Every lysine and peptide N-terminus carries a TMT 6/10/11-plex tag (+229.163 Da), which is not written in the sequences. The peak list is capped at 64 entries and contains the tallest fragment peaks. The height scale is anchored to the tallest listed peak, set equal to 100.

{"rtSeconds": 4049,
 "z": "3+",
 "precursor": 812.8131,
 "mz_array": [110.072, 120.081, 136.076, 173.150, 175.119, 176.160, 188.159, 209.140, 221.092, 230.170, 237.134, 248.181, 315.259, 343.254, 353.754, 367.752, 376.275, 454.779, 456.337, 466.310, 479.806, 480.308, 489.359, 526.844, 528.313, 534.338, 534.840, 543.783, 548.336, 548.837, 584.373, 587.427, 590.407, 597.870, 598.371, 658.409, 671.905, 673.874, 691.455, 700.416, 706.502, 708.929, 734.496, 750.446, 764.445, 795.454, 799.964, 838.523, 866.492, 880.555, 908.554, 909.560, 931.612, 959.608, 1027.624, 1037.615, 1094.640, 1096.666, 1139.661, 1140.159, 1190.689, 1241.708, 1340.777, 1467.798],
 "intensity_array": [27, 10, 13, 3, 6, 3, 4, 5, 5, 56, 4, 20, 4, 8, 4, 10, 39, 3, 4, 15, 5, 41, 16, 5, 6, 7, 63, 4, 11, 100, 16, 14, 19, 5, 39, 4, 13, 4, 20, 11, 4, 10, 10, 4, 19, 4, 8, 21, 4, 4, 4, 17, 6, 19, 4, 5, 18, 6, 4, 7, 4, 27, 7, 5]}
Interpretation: KFPQHVFGQAFTTLK
Estimated confidence: 99%
Alternative assignments: none in contention
Modified residues: only the fixed ones; Precursor error: -5.0 ppm; Intensity explained: 68%; Bond coverage: 13 of 14; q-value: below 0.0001; Protein: D-aspartate oxidase (DDO, A0A3Q2HTI1); Residues: 200-214; Species: Equus caballus; Observed mass: 2435.417 Da; Order taken from the database: P3-Q4
Fragment annotation: 548.837 is b5++; 230.170 is tag ion; 480.308 is b4++; 376.275 is y1; 598.371 is b6++; 1241.708 is y9; 110.072 is imm H; 838.523 is y5; 691.455 is y4; 959.608 is b4; 764.445 is b9++; 590.407 is y3; 1094.640 is y8; 909.560 is y6; 489.359 is y2; 587.427 is b1; 671.905 is b7++; 700.416 is b8++; 367.752 is b2++; 734.496 is b2; 120.081 is imm F; 799.964 is b10++; 1340.777 is y10; 1096.666 is b5; 931.612 is a4; 1037.615 is y7; 209.140 is int HV-CO; 706.502 is a2; 237.134 is int HV

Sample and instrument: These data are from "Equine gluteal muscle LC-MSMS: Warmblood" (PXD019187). This one is from Equus caballus. The study asks which molecular changes drive myofibrillar myopathy (MFM) in Warmblood horses. Gluteus medius biopsies from 5 MFM and 4 control Warmblood horses were profiled by TMT10 quantitative proteomics alongside a separate mRNA-seq dataset. Experimental condition: strain: Warmblood; material: gluteus medius muscle; mixed groups: myofibrillar myopathy and control horses in one TMT10 set; extract: RIPA buffer protein extract, tryptic peptides. Protease for the digest: trypsin. For these measurements the instrument was Q Exactive HF.